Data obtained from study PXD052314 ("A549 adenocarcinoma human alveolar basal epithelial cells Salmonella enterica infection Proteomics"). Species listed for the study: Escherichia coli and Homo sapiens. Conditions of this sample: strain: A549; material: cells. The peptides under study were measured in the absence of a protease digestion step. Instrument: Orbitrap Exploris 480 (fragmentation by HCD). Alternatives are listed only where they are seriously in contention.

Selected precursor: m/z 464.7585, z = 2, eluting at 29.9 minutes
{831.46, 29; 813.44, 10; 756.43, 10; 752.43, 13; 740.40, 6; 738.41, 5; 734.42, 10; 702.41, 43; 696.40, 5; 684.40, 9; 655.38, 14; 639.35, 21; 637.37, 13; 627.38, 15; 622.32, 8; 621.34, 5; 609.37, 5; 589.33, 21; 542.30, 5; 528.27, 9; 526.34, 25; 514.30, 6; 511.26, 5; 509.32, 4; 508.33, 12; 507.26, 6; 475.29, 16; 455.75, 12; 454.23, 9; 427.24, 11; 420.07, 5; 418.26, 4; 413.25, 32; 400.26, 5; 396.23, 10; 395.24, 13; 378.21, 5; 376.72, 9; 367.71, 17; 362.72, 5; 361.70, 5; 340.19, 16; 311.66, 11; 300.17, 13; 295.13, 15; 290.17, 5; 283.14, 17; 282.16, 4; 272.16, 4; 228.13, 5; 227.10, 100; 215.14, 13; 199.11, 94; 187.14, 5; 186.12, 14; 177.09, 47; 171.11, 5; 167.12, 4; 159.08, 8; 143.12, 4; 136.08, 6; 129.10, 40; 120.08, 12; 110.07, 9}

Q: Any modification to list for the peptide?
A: None to report.

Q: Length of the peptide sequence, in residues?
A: It contains 9 residues.

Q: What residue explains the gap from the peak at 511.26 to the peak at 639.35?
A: gap=128.09; residue=lysine (K); residue mass=128.09

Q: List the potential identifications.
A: PELNGKLTG
Conf.: confident

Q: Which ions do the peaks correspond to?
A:
159.08	y2-H2O
177.09	y2
186.12	internal GK
187.14	internal LT-CO
199.11	a2
215.14	internal LT
227.10	b2
228.13	internal LN
272.16	y3-H2O
290.17	y3
300.17	internal NGK
311.66	b6-NH3++
340.19	b3
367.71	b7-H2O++
376.72	b7++
400.26	y4-H2O
413.25	internal LNGK
427.24	b8++
454.23	b4
455.75	parent-H2O++
475.29	y5
511.26	b5
589.33	y6
621.34	b6-H2O
622.32	b6-NH3
639.35	b6
684.40	y7-H2O
702.41	y7
734.42	b7-H2O
752.43	b7
813.44	y8-H2O
831.46	y8